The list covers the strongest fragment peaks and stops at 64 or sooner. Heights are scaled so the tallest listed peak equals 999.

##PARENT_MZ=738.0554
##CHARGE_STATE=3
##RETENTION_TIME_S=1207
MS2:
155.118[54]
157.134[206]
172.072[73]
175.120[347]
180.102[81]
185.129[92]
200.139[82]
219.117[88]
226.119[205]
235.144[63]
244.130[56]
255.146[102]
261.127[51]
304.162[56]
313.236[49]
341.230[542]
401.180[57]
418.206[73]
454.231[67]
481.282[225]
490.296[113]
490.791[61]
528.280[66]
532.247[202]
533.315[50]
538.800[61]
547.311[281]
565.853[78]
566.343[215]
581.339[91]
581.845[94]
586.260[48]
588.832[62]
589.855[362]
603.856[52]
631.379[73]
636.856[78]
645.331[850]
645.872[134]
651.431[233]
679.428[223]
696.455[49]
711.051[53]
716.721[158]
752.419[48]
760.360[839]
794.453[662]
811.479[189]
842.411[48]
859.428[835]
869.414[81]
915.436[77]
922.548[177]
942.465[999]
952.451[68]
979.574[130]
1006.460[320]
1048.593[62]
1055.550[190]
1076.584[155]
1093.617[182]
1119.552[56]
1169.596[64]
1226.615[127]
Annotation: {"157.134": "a2+", "172.072": "internal-GN", "175.120": "y1+", "185.129": "b2+", "226.119": "internal-PQ", "244.130": "internal-DK", "261.127": "internal-IM(ox)", "304.162": "y2+", "313.236": "a3+", "341.230": "b3+", "401.180": "y3-NH3+", "418.206": "y3+", "454.231": "internal-PQID", "481.282": "b9-H2O++", "532.247": "y4+", "538.800": "b10-NH3++", "547.311": "b10++", "566.343": "b5+", "603.856": "b11++", "645.331": "y5+", "651.431": "a6+", "679.428": "b6+", "716.721": "precursor-CH4SO+++", "760.360": "y6+", "794.453": "b7+", "842.411": "y7-NH3+", "859.428": "y7+", "922.548": "b8+", "942.465": "y8-CH4SO+", "979.574": "b9+", "1006.460": "y8+", "1055.550": "y9-CH4SO+", "1076.584": "b10-NH3+", "1093.617": "b10+", "1119.552": "y9+", "1169.596": "y10-CH4SO+", "1226.615": "y11-CH4SO+"}
Proposed sequence: ALRPQIDKGNIM(ox)VDLNNER (0.99)
Mods: oxidation on M12
Elemental formula: C92H158N30O31S
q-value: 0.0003
Stretches of unproven order: A1-L2, P4-Q5

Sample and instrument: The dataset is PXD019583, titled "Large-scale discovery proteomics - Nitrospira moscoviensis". Organism(s): Nitrospira moscoviensis. Experimental condition: strain: M-1; genome: NZ_CP011801.1; material: cells; medium: NOB mineral salts medium with nitrite; setting: membrane bioreactor, steady state; extract: membrane protein fraction (DDM solubilised). Protease used: trypsin. The measurements were made on Q Exactive.